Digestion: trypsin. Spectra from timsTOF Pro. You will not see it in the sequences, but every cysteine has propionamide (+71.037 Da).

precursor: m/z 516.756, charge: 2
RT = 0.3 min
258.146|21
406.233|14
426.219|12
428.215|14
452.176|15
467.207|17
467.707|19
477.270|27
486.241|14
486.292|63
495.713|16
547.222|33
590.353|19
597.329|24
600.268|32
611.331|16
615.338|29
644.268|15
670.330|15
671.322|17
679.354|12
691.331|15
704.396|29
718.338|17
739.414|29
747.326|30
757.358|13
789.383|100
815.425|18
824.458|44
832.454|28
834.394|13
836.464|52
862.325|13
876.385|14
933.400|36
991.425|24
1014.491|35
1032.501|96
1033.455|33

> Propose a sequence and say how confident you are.
1. DKCEPLEK (99%)

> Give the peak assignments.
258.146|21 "y2-H2O"
406.233|14 "unassigned"
426.219|12 "unassigned"
428.215|14 "unassigned"
452.176|15 "unassigned"
467.207|17 "unassigned"
467.707|19 "unassigned"
477.270|27 "unassigned"
486.241|14 "unassigned"
486.292|63 "y4"
495.713|16 "unassigned"
547.222|33 "b4"
590.353|19 "unassigned"
597.329|24 "y5-H2O"
600.268|32 "unassigned"
611.331|16 "unassigned"
615.338|29 "y5"
644.268|15 "b5"
670.330|15 "unassigned"
671.322|17 "unassigned"
679.354|12 "unassigned"
691.331|15 "unassigned"
704.396|29 "unassigned"
718.338|17 "unassigned"
739.414|29 "unassigned"
747.326|30 "unassigned"
757.358|13 "b6"
789.383|100 "y6"
815.425|18 "unassigned"
824.458|44 "unassigned"
832.454|28 "unassigned"
834.394|13 "unassigned"
836.464|52 "unassigned"
862.325|13 "unassigned"
876.385|14 "unassigned"
933.400|36 "unassigned"
991.425|24 "unassigned"
1014.491|35 "unassigned"
1032.501|96 "precursor"
1033.455|33 "unassigned"

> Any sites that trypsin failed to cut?
Missed after K2; count 1.

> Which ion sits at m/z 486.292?
The identity of the m/z 486.292 peak is y4: the last 4 residues (PLEK), charge 1+.

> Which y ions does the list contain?
y4, y5 and y6.